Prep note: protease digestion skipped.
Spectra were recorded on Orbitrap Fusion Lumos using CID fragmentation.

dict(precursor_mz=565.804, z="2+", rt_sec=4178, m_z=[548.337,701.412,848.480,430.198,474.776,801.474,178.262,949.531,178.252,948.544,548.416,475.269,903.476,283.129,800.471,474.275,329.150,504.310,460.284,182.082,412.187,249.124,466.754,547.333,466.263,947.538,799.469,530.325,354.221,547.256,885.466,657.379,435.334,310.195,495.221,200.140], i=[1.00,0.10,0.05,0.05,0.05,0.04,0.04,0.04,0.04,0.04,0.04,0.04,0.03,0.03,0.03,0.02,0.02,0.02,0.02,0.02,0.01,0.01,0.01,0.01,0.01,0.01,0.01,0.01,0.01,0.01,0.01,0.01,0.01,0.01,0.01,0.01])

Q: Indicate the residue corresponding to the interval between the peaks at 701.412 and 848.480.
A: Taking the difference yields 147.068, in agreement with phenylalanine (F), residue mass 147.068.

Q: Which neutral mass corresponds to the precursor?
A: 1129.593 Da, from (m/z − 1.00728) × 2.

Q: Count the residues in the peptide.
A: Peptide length = 9 residues.

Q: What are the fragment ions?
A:
182.082 y1
200.140 a2
283.129 y2
412.187 y3-H2O
430.198 y3
466.263 b8-H2O++
466.754 b8-NH3++
475.269 b8++
701.412 b6
848.480 b7
885.466 y7-H2O
903.476 y7
949.531 b8

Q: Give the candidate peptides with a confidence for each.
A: NLARFVFTY (0.99)

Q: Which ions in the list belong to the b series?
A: b6, b7 and b8.

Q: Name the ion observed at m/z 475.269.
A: The peak at m/z 475.269 comes from b8++, that is, the first 8 residues (NLARFVFT), charge 2+.

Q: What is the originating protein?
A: Peroxisomal membrane protein 4 (PXMP4, Q9Y6I8), residues 77 to 85.

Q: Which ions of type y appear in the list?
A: y1, y2, y3 and y7.